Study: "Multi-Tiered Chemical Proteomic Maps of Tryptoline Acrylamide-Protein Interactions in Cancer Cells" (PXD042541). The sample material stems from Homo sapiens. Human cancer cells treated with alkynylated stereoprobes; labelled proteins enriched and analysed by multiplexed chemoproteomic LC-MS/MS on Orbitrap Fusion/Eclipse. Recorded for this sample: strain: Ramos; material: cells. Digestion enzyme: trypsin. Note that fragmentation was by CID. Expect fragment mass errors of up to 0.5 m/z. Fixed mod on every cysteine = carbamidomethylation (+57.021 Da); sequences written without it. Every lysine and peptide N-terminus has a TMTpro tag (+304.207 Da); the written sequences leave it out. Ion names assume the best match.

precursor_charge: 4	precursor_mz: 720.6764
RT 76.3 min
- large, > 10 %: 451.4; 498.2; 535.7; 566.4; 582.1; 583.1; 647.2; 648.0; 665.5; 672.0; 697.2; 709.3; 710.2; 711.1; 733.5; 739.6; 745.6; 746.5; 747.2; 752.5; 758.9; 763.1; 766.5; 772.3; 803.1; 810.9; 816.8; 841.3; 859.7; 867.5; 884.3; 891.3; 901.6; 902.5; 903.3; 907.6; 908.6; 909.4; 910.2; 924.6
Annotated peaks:
  803.1 b9++
  566.4 y2
  697.2 b7++
  746.5 b8++
  924.6 y6
  451.4 y1
  752.5 y4
  665.5 y3
  859.7 b10++
  867.5 y5
Candidates:
1. GLQKEEVVLLTHGDSVDK (confidence 0.99)
Molecular formula: C109[13C]21H218N26[15N]6O39 | Monoisotopic mass: 2878.6586 Da | Precursor mass error: +6.2 ppm | Matched intensity: 29% | Backbone bonds with an ion: 10 of 17 | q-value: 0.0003 | Protein match: GMP synthase [glutamine-hydrolyzing] (GMPS, P49915) | Position in protein: 142-159 | Protein's organism: Homo sapiens | Measured neutral mass: 2878.676 Da | Order taken from the database: G1-V7, T11-H12